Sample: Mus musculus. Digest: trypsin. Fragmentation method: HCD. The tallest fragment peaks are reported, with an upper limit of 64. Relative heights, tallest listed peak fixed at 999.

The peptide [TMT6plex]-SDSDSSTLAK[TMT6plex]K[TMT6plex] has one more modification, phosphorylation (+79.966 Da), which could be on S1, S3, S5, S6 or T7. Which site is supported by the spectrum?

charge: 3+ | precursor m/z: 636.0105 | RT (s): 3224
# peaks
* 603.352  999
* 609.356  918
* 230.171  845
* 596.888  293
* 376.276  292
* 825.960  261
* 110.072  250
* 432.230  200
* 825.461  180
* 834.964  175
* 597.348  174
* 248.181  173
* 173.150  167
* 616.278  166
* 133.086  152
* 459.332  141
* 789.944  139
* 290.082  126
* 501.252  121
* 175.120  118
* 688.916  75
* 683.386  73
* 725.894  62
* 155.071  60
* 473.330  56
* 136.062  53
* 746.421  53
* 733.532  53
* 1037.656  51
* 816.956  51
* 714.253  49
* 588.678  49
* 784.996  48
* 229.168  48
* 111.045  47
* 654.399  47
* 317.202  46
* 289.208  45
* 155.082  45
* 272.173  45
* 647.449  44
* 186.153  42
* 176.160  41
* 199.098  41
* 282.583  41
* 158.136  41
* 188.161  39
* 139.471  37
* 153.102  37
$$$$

Localized to S3: [TMT6plex]-SDS[Phospho]DSSTLAK[TMT6plex]K[TMT6plex]. b1 at 317.202 and b2 at 432.230: consistent with S3, not with S1. What is seen for y7^2 at 596.888, y8^2 at 654.399 and b4 at 714.253 fits S3 and does not fit S5. It is S3, and not S6, that fits y7^2 at 596.888, y8^2 at 654.399 and b4 at 714.253.

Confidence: secure
Labelled peaks:
376.276 y1 +K[TMT6plex]
733.532 y2 +K[TMT6plex]
459.332 y4^2 +LA
596.888 y7^2 +SST
654.399 y8^2 +D
317.202 b1 +[TMT6plex]-S
432.230 b2 +D
714.253 b4 +S[Phospho]D
688.916 y9-H3PO4^2
746.421 y10-H3PO4^2
501.252 b3-H3PO4
616.278 b4-H3PO4
289.208 a1
603.352 parent-H3PO4^3
230.171 tag ion